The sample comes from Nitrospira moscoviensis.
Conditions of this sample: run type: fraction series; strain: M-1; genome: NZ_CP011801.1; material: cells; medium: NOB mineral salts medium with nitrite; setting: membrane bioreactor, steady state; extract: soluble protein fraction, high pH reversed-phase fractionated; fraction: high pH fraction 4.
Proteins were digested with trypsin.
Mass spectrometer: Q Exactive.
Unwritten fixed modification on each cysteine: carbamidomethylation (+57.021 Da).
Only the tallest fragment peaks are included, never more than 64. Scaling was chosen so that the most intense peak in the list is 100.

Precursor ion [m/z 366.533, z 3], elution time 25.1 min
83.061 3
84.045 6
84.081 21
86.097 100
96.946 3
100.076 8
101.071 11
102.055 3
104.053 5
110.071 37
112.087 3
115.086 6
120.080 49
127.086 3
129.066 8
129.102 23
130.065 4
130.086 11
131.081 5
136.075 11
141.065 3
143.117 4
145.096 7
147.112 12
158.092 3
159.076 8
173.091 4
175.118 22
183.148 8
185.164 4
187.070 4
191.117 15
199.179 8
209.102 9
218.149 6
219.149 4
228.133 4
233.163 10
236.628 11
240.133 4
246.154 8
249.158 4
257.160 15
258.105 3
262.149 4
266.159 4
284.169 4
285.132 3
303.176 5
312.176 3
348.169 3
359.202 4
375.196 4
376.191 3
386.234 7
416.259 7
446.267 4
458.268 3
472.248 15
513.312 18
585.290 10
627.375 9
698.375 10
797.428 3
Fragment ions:
y1 +R 175.118
y2 +H 312.176
y4 +CL 585.290
y5 +I 698.375
b2 +AT 173.091
y1-NH3 158.092
a2 145.096
internal GAV 228.133
imm(L/I) 86.097
imm(H) 110.071
imm(R-NH3) 112.087
Likeliest peptide: ATGAVICLHR, secure, 99%
Modified residues: only the fixed ones | Chemical formula: C46H80N16O13S | Monoisotopic mass: 1096.5811 Da | Matched intensity: 33% | Backbone bonds with an ion: 5 of 9 | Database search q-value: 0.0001 | Protein match: Putative Hydrolase, beta-lactamase-like (NITMOv2_3709, A0A0K2GGN3) | Location: 74-83 | Organism: Nitrospira moscoviensis | Stretches of unproven order: A1-T2, G3-V5, C7-L8